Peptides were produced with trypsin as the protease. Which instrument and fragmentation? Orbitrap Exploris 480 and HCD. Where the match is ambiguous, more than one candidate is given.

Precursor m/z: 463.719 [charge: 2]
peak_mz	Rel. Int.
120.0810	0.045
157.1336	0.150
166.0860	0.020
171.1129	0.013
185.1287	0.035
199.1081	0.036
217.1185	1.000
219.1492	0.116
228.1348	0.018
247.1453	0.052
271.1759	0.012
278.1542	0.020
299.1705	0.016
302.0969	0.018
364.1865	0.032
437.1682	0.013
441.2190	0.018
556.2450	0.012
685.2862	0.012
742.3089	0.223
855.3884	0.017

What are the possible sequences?
ALGEDYMK (99%)

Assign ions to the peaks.
278.1542: y2 +MK, 441.2190: y3 +Y, 556.2450: y4 +D, 685.2862: y5 +E, 742.3089: y6 +G, 855.3884: y7 +L, 185.1287: b2 +AL, 157.1336: a2, 302.0969: int GED

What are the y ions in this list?
y2, y3, y4, y5, y6 and y7.